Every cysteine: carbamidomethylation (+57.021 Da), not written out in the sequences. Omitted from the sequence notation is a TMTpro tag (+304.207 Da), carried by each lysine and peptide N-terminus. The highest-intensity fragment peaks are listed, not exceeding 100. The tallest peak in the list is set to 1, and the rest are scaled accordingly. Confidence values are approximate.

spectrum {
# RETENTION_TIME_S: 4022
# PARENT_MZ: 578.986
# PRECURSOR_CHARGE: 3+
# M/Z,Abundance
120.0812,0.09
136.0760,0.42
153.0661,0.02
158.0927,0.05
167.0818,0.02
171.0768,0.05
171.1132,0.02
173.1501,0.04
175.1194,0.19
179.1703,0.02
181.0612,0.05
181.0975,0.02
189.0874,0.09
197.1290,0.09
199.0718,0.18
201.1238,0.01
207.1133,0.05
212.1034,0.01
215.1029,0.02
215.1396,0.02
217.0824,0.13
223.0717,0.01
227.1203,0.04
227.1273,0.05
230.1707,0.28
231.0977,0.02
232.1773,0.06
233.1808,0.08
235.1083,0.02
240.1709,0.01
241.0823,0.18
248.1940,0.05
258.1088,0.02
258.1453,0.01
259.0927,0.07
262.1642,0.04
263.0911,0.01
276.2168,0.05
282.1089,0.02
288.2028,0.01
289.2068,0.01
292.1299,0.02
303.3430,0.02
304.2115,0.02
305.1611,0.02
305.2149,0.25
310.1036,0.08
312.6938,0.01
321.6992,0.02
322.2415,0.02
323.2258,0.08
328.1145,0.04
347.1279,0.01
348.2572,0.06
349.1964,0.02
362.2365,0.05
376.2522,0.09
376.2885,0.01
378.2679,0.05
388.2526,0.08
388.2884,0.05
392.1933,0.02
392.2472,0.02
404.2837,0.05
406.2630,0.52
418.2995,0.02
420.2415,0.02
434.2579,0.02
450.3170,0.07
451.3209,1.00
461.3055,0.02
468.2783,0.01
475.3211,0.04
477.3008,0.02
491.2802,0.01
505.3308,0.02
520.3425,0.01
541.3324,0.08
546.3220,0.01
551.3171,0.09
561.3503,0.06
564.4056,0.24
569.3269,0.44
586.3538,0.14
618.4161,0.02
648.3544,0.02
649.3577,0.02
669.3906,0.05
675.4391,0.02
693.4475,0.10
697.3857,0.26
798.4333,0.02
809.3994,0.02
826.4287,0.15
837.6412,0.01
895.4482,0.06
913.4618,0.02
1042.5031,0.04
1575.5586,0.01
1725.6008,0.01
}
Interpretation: TYQESEEIK - very strong
Molecular formula: C64[13C]14H125N13[15N]4O26
Theoretical neutral mass: 1733.9333 Da
Share of listed intensity explained: 61%
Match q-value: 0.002
Precursor neutral mass: 1733.936 Da
Residues whose order the peaks leave open: none
Annotated peaks:
  136.0760 imm Y
  189.0874 int ES-CO
  199.0718 int ES-H2O
  217.0824 int ES
  231.0977 int EE-CO
  241.0823 int EE-H2O
  258.1088 int QE
  259.0927 int EE
  292.1299 int YQ
  305.2149 intact tag
  378.2679 a1
  406.2630 b1
  451.3209 y1
  541.3324 a2
  551.3171 b2-H2O
  564.4056 y2
  569.3269 b2
  669.3906 a3
  675.4391 y3-H2O
  693.4475 y3
  697.3857 b3
  798.4333 a4
  809.3994 b4-NH3
  826.4287 b4
  895.4482 b5-H2O
  913.4618 b5
  1042.5031 b6

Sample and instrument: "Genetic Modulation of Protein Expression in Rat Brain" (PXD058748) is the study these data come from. Organism of origin: Rattus norvegicus. The sample: material: whole brain. The enzyme used for digestion was trypsin. Which instrument and fragmentation? Orbitrap Fusion and HCD.